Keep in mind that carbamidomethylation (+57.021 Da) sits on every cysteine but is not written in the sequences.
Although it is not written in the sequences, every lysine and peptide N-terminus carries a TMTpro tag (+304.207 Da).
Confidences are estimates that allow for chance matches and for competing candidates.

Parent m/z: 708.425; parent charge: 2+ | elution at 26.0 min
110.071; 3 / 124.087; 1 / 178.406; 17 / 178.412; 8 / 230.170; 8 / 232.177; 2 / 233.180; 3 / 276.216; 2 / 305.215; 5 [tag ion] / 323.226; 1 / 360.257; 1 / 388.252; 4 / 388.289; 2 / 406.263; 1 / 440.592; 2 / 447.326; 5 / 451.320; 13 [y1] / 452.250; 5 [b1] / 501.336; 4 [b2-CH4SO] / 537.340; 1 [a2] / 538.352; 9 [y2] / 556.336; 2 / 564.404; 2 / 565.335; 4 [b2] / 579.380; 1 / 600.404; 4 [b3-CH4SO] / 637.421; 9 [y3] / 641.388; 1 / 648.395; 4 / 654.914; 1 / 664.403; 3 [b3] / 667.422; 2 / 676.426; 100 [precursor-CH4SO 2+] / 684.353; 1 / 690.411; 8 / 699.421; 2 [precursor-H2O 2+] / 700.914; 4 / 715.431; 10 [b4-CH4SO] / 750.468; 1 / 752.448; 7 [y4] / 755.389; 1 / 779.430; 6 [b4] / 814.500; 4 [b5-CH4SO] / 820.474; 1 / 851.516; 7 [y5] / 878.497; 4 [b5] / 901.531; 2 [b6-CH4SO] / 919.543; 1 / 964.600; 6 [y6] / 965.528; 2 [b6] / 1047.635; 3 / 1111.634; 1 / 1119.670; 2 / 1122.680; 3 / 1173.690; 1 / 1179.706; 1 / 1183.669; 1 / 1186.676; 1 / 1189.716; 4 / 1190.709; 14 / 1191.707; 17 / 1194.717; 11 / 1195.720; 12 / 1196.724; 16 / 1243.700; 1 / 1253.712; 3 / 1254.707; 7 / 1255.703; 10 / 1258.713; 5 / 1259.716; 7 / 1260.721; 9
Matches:
  M[Oxidation]IVDVSK, 99%
Mods: oxidation on M1
Chemical formula: C50[13C]14H112N10[15N]4O18S
Calculated mass: 1414.8351 Da
Intensity explained: 48%
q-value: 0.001
Stretches of unproven order: none

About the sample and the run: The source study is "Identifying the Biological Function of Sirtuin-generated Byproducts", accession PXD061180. The sample analysed here came from Homo sapiens. The sample: strain: HCT116; material: cell lysate; extract: soluble fraction after 48-58 °C heat gradient; multiplexed treatments: water control, O-acetyl-ADP-ribose, ADP-ribose, nicotinamide, NAD, AMP (1 mM each). The proteins were cleaved with trypsin. Data were collected with HCD fragmentation on Orbitrap Fusion Lumos.